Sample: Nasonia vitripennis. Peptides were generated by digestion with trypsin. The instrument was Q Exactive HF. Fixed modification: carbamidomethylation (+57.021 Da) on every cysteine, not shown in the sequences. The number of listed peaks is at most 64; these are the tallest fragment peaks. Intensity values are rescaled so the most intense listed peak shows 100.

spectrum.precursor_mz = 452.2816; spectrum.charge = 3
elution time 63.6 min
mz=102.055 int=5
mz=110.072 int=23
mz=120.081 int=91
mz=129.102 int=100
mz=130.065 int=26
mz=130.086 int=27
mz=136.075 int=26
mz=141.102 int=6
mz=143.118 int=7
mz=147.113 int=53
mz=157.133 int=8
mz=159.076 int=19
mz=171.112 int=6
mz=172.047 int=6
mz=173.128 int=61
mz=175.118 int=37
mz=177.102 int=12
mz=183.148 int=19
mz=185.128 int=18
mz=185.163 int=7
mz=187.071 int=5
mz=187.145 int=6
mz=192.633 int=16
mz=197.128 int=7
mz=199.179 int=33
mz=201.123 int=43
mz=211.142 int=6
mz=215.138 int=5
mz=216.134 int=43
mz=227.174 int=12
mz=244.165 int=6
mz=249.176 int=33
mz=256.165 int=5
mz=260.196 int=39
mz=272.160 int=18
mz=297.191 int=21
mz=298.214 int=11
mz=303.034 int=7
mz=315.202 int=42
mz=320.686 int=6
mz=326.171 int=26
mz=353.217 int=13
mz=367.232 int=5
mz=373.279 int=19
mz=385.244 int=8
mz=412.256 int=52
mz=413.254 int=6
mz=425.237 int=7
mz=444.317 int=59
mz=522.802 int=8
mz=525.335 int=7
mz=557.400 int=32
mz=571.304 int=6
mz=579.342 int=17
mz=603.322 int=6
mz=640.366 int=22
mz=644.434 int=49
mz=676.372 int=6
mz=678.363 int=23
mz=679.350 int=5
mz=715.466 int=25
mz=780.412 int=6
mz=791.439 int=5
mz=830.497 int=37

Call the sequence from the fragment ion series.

A neutral mass of 1353.823 Da follows from the precursor at m/z 452.2816 with charge 3+.

The y series goes from the C-terminus, and its starting value is water plus a proton (19.018):
y1 147.113: +128.095 = K
y2 260.196: +113.083 = L/I
y3 373.279: +113.083 = L/I
y4 444.317: +71.038 = A
y5 557.400: +113.083 = L/I
y6 644.434: +87.034 = S
y7 715.466: +71.032 = A
y8 830.497: +115.031 = D
MH+ - last y ion: 524.33 = a stretch that the mass alone does not identify

Series: b; read from: N-terminus; start: a proton (1.007):
b2 216.134: +215.127 = a gap that could be K + S
b3 315.202: +99.068 = V
b4 412.256: +97.054 = P
b5 525.335: +113.079 = L/I
b6 640.366: +115.031 = D

Partial sequence: [215.127 Da]VPLDASLALLK. Read L as L or I.

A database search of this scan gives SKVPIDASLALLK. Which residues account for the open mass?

- SK: calculated 215.127, observed 215.127
Its calculated mass is 1353.823 Da, and the precursor gives 1353.823.

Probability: 99%
Identified fragments: 129.102 = y1-H2O; 130.086 = y1-NH3; 147.113 = y1; 187.145 = y3(2+); 216.134 = b2; 260.196 = y2; 272.160 = int ASL; 297.191 = b3-H2O; 298.214 = int LAL; 315.202 = b3; 320.686 = b6(2+); 326.171 = int PID; 373.279 = y3; 385.244 = int SLAL; 412.256 = b4; 425.237 = int VPID; 444.317 = y4; 525.335 = b5; 557.400 = y5; 640.366 = b6; 644.434 = y6; 715.466 = y7; 830.497 = y8